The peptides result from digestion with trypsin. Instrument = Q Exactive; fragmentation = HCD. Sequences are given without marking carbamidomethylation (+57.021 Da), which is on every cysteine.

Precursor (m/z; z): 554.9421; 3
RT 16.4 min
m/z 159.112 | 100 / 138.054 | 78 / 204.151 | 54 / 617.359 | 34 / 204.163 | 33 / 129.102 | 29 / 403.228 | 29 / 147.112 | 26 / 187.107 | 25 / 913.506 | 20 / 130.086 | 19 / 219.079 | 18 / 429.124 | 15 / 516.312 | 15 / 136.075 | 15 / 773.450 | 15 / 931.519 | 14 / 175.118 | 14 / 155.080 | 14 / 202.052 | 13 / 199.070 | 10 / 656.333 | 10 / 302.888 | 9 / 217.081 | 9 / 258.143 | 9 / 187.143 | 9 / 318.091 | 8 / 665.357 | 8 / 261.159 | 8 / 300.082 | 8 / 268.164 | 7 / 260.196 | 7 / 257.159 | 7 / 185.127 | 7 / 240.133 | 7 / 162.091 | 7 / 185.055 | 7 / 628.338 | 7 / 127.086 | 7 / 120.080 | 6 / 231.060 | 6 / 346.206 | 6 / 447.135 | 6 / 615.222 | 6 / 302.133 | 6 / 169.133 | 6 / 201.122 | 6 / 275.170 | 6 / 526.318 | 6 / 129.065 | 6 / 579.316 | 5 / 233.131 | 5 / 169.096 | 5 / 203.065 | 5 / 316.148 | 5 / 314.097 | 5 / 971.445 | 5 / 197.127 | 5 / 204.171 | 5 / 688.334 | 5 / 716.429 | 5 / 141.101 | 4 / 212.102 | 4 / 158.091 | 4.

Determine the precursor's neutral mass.
1661.804 Da, where the mass equals 3 times (m/z − 1.00728).

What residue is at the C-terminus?
The residue is lysine (K).

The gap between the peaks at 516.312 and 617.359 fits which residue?
It works out to 101.047, which fits threonine (T) (residue mass 101.048).

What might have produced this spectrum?
SVDDSEVGTGVTIGAQK, 0.99

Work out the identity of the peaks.
147.112 → y1
275.170 → y2
346.206 → y3
403.228 → y4
516.312 → y5
617.359 → y6
716.429 → y7
773.450 → y8
931.519 → y10
187.107 → b2
302.133 → b3
129.102 → y1-H2O
130.086 → y1-NH3
257.159 → y2-H2O
258.143 → y2-NH3
913.506 → y10-H2O
169.096 → b2-H2O
615.222 → b6-H2O
159.112 → a2
300.082 → int. DDS-H2O
316.148 → int. SEV
318.091 → int. DDS
447.135 → int. DDSE

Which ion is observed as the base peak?
m/z 159.112 is labelled a2, which refers to the first 2 residues (SV), charge 1+, minus CO.

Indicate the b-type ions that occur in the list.
b2 and b3.

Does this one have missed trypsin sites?
No site was missed.